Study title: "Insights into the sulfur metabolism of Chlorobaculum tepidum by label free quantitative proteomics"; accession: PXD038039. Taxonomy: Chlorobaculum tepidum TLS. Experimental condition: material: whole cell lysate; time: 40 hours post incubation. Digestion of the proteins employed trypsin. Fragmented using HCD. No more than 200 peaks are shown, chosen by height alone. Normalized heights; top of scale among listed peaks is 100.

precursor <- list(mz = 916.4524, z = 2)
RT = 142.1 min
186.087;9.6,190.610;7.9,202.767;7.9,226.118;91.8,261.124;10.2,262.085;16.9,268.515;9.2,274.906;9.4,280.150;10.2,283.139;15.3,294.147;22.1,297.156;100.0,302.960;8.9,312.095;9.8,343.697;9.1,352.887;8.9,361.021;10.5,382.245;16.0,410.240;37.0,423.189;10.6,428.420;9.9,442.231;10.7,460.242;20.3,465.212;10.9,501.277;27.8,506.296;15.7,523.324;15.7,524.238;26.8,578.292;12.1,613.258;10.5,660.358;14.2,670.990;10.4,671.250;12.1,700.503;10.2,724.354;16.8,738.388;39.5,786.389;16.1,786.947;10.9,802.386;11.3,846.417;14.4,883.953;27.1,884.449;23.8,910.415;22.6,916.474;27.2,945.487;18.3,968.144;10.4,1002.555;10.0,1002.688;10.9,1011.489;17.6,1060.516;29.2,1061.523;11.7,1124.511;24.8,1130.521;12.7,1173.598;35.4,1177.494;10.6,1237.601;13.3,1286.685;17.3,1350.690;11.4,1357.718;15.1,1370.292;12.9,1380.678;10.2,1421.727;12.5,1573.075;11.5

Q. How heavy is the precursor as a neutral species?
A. 1830.890 Da [(m/z − 1.00728) × 2].

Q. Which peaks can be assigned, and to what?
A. 294.147 (y2+ +M(ox)K), 423.189 (y3+ +E), 524.238 (y4+ +T), 724.354 (y6+ +TV), 910.415 (y8+ +AD), 1124.511 (y10+ +DV), 1237.601 (y11+ +I), 1350.690 (y12+ +L), 1421.727 (y13+ +A), 186.087 (b2+ +NA), 283.139 (b3+ +P), 460.242 (y4-CH4SO+), 660.358 (y6-CH4SO+), 846.417 (y8-CH4SO+), 945.487 (y9-CH4SO+), 1060.516 (y10-CH4SO+), 1173.598 (y11-CH4SO+), 1286.685 (y12-CH4SO+), 1357.718 (y13-CH4SO+), 465.212 (b5-NH3+), 578.292 (b6-NH3+), 1061.523 (y10-CH4SO+ 13C)

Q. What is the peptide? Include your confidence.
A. NAPQALIDVADTVTEM(ox)K
Posterior probability: 90%